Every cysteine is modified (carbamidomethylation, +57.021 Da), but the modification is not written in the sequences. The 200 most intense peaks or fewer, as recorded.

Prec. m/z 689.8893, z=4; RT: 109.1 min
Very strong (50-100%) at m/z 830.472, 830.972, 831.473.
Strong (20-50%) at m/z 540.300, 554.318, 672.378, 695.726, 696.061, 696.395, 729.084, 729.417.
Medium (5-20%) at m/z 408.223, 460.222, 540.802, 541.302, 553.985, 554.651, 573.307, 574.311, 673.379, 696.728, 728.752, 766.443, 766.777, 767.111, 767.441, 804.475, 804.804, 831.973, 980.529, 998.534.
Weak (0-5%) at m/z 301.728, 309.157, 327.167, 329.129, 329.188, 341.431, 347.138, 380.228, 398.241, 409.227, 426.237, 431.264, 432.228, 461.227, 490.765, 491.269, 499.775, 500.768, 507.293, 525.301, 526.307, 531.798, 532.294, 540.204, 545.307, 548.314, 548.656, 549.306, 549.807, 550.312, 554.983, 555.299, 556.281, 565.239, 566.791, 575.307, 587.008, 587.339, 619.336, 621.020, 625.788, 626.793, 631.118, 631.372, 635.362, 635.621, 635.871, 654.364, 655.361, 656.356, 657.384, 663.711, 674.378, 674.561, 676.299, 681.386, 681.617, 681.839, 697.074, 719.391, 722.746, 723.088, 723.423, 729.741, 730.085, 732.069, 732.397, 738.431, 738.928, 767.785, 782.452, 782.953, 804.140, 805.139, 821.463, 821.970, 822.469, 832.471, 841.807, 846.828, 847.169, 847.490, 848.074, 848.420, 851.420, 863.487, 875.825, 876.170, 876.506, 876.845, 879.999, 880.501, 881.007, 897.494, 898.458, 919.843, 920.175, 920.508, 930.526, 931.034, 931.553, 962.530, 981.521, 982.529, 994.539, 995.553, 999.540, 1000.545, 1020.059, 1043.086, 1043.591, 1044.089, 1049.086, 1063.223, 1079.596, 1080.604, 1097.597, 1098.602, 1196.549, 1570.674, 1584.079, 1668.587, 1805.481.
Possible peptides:
- MSQLLVPGATVPSPLRPWGPQTKPAK [90%]
Monoisotopic mass: 2755.5207 Da
Explained intensity: 81%
Bond coverage: 12 of 25
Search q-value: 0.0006
From protein: Synapsin-3 (Syn3, Q8JZP2)
Taxon: Mus musculus
Fragment assignments:
  309.16 internal PQT-H2O
  327.17 internal PQT
  329.13 b3-H2O
  347.14 b3
  398.24 internal TKPA
  426.24 internal PGATV
  432.23 a4
  460.22 b4
  461.23 b4 isotope
  553.99 y15+++
  554.32 y15+++ isotope
  554.65 y15+++ 2nd isotope
  554.98 y15+++ 3rd isotope
  555.30 b5-H2O
  556.28 b5-NH3
  573.31 b5
  574.31 b5 isotope
  587.01 y16+++
  587.34 y16+++ isotope
  654.36 b6-H2O
  655.36 b6-H2O isotope
  672.38 b6
  673.38 b6 isotope
  674.38 b6 2nd isotope
  681.39 y12-NH3++
  695.73 y20+++
  696.06 y20+++ isotope
  696.40 y20+++ 2nd isotope
  696.73 y20+++ 3rd isotope
  728.75 y21+++
  729.08 y21+++ isotope
  729.42 y21+++ 2nd isotope
  738.43 y13++
  738.93 y13++ isotope
  766.44 y22+++
  766.78 y22+++ isotope
  767.11 y22+++ 2nd isotope
  767.44 y22+++ 3rd isotope
  804.14 y23+++
  804.48 y23+++ isotope
  804.80 y23+++ 2nd isotope
  805.14 y23+++ 3rd isotope
  821.46 y15-H2O++
  821.97 y15-H2O++ isotope
  822.47 y15-H2O++ 2nd isotope
  830.47 y15++
  830.97 y15++ isotope
  831.47 y15++ 2nd isotope
  831.97 y15++ 3rd isotope
  846.83 y24+++
  847.17 y24+++ isotope
  875.83 y25+++
  880.00 y16++
  880.50 y16++ isotope
  881.01 y16++ 2nd isotope
  897.49 b9
  930.53 y17++
  931.03 y17++ isotope
  980.53 b10-H2O
  994.54 b19++
  998.53 b10
  999.54 b10 isotope
  1000.55 b10 2nd isotope
  1043.09 b20++
  1079.60 b11-H2O
  1080.60 b11-H2O isotope
  1097.60 b11
  1098.60 b11 isotope

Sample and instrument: The sample originates from Mus musculus. Synaptosomes/microsomes isolated by sucrose-gradient centrifugation, cross-linked with 1 mM DSSO, reduced, alkylated, Lys-C/trypsin digested, SCX fractionated; C18 reversed-phase LC on Orbitrap with CID-MS2-MS3-ETD-MS2 acquisition. Recorded for this sample: run type: fraction series; strain: C57BL/6; material: cerebellum; extract: synaptosome fraction; treatment: DSSO cross-linking; fraction: SCX fraction 17. Protease: trypsin. Fragment spectra were generated by CID and measured on LTQ Orbitrap Elite.